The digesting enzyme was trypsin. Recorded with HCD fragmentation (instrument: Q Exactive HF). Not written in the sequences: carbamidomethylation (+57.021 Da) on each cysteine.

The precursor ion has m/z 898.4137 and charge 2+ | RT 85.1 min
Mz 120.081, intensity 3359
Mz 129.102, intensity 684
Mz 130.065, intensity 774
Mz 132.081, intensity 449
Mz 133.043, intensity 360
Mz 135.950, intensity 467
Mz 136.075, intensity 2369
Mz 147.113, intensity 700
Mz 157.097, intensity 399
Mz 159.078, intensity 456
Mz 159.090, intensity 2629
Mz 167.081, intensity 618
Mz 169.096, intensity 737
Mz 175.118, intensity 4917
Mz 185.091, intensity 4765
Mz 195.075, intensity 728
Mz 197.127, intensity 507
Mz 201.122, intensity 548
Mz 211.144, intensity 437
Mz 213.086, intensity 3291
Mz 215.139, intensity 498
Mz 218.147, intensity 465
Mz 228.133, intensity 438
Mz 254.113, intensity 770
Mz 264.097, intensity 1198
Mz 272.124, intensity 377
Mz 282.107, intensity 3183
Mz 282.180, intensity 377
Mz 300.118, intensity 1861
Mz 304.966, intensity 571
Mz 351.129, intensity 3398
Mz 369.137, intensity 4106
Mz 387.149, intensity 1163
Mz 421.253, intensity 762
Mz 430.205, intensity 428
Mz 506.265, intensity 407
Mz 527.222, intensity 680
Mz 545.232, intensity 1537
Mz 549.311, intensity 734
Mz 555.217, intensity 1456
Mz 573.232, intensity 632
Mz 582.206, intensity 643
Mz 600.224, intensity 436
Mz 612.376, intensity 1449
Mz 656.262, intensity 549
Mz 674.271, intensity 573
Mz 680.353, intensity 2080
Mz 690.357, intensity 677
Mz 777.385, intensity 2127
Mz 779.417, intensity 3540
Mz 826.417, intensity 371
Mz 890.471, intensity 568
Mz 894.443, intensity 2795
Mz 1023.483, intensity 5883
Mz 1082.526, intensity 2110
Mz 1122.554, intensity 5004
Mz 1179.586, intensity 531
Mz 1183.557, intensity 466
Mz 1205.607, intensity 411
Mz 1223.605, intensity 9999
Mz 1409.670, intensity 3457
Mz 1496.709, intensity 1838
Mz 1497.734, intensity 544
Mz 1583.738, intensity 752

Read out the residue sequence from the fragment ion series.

Precursor m/z = 898.4137, charge = 2+, neutral mass = 1794.813 Da.

y-ion ladder, read starting at the C-terminus, from H2O plus a proton (19.018):
y1 175.118: +156.100 = R
y3 421.253: +246.135 = a gap, perhaps F + V
y4 549.311: +128.058 = Q
y5 680.353: +131.042 = M
y6 779.417: +99.064 = V
y7 894.443: +115.026 = D
y8 1023.483: +129.040 = E
y9 1122.554: +99.071 = V
y10 1223.605: +101.051 = T
y11 1409.670: +186.065 = W
y12 1496.709: +87.039 = S
y13 1583.738: +87.029 = S
Whole peptide (MH+) minus the last y ion: 212.08 = a gap, perhaps D + P

The b series goes from the N-terminus, and its starting value is a proton (1.007):
b2 213.086: +212.079 = a gap, perhaps D + P
b3 300.118: +87.032 = S
b4 387.149: +87.031 = S
b5 573.232: +186.083 = W
b6 674.271: +101.039 = T

So far the sequence reads {212.079}SSWTVEDVMQ{246.135}R, with masses in place of the unread parts.

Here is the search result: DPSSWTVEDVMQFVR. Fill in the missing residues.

DP weighs 212.080, for the gap of 212.079.
FV weighs 246.137, for the gap of 246.135.
Its calculated mass is 1794.825 Da, and the precursor gives 1794.813.

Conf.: 99%
Fragment assignments: 1223.605 = y10, 1023.483 = y8, 1122.554 = y9, 175.118 = y1, 185.091 = a2, 369.137 = b4-H2O, 779.417 = y6, 1409.670 = y11, 120.081 = Imm-F, 213.086 = b2, 282.107 = b3-H2O, 894.443 = y7, 159.090 = Imm-W, 680.353 = y5, 300.118 = b3, 1496.709 = y12, 545.232 = a5, 555.217 = b5-H2O, 387.149 = b4, 421.253 = y3, 1583.738 = y13, 549.311 = y4, 195.075 = b2-H2O, 573.232 = b5, 674.271 = b6, 656.262 = b6-H2O, 201.122 = internal-TV, 1205.607 = y10-H2O, 272.124 = a3